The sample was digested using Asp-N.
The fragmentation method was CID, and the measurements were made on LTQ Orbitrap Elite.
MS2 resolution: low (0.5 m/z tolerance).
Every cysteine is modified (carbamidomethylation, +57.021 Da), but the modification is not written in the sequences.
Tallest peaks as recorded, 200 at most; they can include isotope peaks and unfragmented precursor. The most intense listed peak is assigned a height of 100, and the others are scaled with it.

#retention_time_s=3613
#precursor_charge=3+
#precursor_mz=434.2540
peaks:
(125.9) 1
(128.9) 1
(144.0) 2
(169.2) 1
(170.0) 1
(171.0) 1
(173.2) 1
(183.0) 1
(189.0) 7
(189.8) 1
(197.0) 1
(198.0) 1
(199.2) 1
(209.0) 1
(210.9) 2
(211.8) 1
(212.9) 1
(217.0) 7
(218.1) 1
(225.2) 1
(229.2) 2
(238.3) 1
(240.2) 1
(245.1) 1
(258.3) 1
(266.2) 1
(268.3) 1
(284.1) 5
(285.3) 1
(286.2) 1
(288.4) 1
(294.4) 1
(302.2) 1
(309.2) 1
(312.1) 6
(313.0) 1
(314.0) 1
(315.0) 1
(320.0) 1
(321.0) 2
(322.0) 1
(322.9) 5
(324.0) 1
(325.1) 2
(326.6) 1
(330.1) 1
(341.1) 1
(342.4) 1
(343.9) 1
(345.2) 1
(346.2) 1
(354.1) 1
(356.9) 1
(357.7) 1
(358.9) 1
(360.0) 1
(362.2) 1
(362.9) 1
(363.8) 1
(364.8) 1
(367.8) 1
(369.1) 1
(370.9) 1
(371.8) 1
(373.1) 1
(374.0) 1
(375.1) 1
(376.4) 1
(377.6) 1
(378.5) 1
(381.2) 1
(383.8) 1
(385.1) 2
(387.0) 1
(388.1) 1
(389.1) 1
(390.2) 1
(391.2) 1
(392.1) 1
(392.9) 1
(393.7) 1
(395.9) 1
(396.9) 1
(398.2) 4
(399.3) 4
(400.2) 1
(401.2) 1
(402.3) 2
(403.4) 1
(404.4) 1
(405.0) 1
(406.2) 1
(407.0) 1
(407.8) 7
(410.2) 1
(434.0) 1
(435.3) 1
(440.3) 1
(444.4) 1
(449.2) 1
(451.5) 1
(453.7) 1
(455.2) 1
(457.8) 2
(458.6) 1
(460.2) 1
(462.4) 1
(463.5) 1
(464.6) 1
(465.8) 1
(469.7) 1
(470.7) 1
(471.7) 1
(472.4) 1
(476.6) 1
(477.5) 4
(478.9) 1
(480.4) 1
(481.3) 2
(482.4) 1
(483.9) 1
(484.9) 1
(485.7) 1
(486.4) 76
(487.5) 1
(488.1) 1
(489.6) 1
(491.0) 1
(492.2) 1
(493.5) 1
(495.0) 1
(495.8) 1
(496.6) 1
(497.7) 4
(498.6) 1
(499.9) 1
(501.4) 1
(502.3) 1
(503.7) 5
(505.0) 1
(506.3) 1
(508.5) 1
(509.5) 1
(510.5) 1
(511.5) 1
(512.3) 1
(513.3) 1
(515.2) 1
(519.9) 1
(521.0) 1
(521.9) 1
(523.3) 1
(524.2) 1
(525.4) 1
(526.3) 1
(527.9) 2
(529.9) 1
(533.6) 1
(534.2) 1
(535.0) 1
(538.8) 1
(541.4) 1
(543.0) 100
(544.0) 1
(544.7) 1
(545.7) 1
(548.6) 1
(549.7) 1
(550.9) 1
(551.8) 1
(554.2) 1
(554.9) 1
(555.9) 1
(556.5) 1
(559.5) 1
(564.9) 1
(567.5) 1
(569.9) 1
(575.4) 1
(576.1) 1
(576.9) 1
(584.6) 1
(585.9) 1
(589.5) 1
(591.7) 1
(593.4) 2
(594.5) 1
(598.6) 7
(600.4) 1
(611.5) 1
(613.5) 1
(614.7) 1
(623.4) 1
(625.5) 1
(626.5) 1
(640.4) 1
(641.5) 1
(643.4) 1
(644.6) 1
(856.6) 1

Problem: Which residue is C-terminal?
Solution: Leucine or isoleucine (L/I).

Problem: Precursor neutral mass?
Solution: 1299.740 Da, from (m/z − 1.00728) × 3.

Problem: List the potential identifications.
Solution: DTLGATVKKSAPL
Estimated confidence: 0.99

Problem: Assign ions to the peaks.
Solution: 486.4 = y(10)^2, 543.0 = y(11)^2, 217.0 = b(2), 312.1 = b(3)-H2O, 189.0 = a(2)

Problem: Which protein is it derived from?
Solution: Glutamate synthase [NADH] (glt1, Q9C102), residues 1599 to 1611.

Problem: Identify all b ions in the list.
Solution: b2.

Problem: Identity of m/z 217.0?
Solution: The identity of the m/z 217.0 peak is b(2): the first 2 residues (DT), charge 1+.